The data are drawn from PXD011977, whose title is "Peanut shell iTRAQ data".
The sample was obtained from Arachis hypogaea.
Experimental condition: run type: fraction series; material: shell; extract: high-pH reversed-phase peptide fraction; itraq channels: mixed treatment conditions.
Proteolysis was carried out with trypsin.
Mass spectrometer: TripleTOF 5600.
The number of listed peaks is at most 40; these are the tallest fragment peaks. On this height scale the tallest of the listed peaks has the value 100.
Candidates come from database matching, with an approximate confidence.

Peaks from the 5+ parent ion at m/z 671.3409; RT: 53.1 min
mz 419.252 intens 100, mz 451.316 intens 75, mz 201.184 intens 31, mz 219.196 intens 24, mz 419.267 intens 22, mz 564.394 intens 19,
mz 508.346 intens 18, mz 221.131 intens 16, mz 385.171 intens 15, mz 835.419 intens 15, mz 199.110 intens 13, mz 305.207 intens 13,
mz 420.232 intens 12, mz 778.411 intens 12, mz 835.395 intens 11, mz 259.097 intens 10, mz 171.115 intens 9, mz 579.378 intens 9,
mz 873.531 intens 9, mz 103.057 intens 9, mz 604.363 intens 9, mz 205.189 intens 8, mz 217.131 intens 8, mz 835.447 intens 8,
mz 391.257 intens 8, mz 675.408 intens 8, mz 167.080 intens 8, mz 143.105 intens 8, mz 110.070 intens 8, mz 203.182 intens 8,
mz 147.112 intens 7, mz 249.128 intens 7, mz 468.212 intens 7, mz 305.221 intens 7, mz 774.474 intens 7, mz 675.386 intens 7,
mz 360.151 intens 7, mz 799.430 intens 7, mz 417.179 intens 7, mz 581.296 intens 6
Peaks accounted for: 451.316: y1; 564.394: y2; 419.252: b1; 778.411: b4; 835.419: b5; 391.257: a1; 360.151: int PFD; 385.171: int PTGE
Peptide: [iTRAQ8plex]-NPFDGFTPSVPTGETLTFADENFIK[iTRAQ8plex]
Confidence: low